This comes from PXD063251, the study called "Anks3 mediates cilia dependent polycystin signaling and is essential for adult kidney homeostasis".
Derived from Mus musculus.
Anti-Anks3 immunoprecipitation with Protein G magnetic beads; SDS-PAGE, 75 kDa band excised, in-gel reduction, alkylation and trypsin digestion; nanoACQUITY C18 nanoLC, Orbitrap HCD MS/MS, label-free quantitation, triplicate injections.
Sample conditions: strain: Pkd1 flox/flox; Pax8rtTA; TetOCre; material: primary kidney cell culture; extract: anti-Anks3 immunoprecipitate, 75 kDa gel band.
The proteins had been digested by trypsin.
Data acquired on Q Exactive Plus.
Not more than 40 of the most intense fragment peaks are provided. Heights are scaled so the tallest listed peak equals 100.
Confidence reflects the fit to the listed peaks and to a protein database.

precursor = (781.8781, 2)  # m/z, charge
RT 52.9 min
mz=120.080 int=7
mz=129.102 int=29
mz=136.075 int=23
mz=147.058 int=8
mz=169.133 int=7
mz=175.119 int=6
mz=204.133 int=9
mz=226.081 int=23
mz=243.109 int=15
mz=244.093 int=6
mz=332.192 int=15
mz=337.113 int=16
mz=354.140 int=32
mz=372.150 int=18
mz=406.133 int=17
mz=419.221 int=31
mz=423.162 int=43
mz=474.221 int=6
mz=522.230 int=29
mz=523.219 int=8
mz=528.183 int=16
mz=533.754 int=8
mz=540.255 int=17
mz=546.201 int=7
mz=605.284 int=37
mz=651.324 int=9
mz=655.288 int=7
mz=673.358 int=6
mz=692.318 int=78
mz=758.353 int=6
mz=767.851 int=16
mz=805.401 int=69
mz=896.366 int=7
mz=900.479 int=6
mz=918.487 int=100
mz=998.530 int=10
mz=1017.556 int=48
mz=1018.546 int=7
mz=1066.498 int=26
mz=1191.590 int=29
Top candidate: ENQC(pam)VIISGESGAGK
Conf.: very likely
Mass error: +0.7 ppm | Backbone bonds with an ion: 10 of 14 | Precursor neutral mass: 1561.742 Da
Explained peaks: 204.133 is y2 | 332.192 is y4 | 419.221 is y5 | 605.284 is y7 | 692.318 is y8 | 805.401 is y9 | 918.487 is y10 | 1017.556 is y11 | 1191.590 is y12 | 244.093 is b2 | 372.150 is b3 | 546.201 is b4 | 758.353 is b6 | 129.102 is y1-H2O | 900.479 is y10-H2O | 651.324 is y13-H2O^2+ | 226.081 is b2-H2O | 354.140 is b3-H2O | 528.183 is b4-H2O | 243.109 is internal-NQ